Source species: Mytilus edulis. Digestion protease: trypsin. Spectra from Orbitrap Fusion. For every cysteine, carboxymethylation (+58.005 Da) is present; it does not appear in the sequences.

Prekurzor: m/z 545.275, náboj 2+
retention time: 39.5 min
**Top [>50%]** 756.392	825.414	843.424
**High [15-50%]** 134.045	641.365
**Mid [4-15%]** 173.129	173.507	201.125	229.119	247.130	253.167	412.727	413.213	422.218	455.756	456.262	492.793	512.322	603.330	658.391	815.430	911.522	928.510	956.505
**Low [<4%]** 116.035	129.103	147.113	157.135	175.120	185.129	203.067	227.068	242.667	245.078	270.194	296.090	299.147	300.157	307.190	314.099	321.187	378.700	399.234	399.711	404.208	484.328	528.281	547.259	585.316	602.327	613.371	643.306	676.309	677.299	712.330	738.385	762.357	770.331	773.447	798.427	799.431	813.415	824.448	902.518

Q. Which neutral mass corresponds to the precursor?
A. With 1.00728 as the proton mass, (m/z − 1.00728) × 2 = 1088.535 Da.

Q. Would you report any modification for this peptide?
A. Modifications to report: none.

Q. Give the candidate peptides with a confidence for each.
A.
#1 IRELEDSLD, probability 99%

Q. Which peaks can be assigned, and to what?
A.
y_1: 134.045
y_2: 247.130
b_2: 270.194
b_3: 399.234
b_4: 512.322
b_5: 641.365
b_5^2: 321.187
b_6: 756.392
b_6^2: 378.700
b_7: 843.424
b_7^2: 422.218
b_8: 956.505
y_1-H2O: 116.035
y_2-H2O: 229.119
b_2-NH3: 253.167
b_6-H2O: 738.385
b_7-H2O: 825.414
b_7-H2O^2: 413.213
a_4: 484.328
a_5: 613.371
a_7: 815.430
a_8: 928.510
internal SL-CO: 173.129
internal SL: 201.125
internal DS: 203.067
internal ED-H2O: 227.068
internal ED: 245.078
internal RELE: 528.281

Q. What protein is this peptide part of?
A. Paramyosin (MEDL_24660, A0A8S3RM96), residues 41 to 49.

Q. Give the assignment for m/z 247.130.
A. Assignment for m/z 247.130: y_2, i.e. the last 2 residues (LD), charge 1+.

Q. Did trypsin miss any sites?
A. 1, C-terminal to R2.

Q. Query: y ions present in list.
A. y1 and y2.